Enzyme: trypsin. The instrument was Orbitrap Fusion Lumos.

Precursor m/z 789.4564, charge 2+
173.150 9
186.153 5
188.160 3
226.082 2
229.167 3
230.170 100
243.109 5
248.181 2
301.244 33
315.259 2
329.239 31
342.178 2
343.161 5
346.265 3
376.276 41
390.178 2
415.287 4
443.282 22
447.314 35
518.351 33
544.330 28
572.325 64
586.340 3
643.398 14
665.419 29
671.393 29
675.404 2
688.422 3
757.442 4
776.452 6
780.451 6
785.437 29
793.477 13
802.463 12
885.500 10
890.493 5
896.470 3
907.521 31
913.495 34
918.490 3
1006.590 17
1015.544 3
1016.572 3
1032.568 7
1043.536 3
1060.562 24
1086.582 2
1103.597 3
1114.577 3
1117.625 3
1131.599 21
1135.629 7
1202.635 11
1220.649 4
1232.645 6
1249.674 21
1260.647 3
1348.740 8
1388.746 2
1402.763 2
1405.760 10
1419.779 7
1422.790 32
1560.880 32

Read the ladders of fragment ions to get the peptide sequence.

Precursor (2+) at m/z 789.4564: neutral mass 1576.898 Da.

y series | from C-terminus | start H2O + H+ (19.018):
y1 376.276: +357.258 = K(+229.16)
y2 447.314: +71.038 = A
y3 518.351: +71.037 = A
y4 665.419: +147.068 = F
y5 793.477: +128.058 = Q
y6 907.521: +114.044 = N
y7 1006.590: +99.069 = V
y8 1135.629: +129.039 = E
y9 1249.674: +114.045 = N
Remainder from the last y ion to MH+: 328.23 = V with the terminal +229.16

b ladder, starting at 1.007 for a proton, read from the N-terminus:
b1 329.239: +328.232 = V with the terminal +229.16
b2 443.282: +114.043 = N
b3 572.325: +129.043 = E
b4 671.393: +99.068 = V
b5 785.437: +114.044 = N
b6 913.495: +128.058 = Q
b7 1060.562: +147.067 = F
b8 1131.599: +71.037 = A
b9 1202.635: +71.036 = A
MH+ - H2O - last b ion: 357.26 = K(+229.16)

We match the spectrum to [TMT6plex]-VNEVNQFAAK[TMT6plex], calculated mass 1576.898 Da.

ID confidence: 99%
Interpreted peaks:
- y1 +K[TMT6plex], 376.276
- y2 +A, 447.314
- y3 +A, 518.351
- y4 +F, 665.419
- y5 +Q, 793.477
- y6 +N, 907.521
- y7 +V, 1006.590
- y8 +E, 1135.629
- y9 +N, 1249.674
- b1 +[TMT6plex]-V, 329.239
- b2 +N, 443.282
- b3 +E, 572.325
- b4 +V, 671.393
- b5 +N, 785.437
- b6 +Q, 913.495
- b7 +F, 1060.562
- b8 +A, 1131.599
- b9 +A, 1202.635
- y5-17, 776.452
- y6-17, 890.493
- y8-18, 1117.625
- y9-17, 1232.645
- b6-17, 896.470
- b7-17, 1043.536
- b8-17, 1114.577
- a1, 301.244
- a2, 415.287
- a3, 544.330
- a4, 643.398
- a5, 757.442
- a6, 885.500
- a7, 1032.568
- precursor-18(2+), 780.451
- internal NQ, 243.109
- internal VNQ, 342.178
- internal NEV, 343.161
- internal NQF, 390.178
- intact tag, 230.170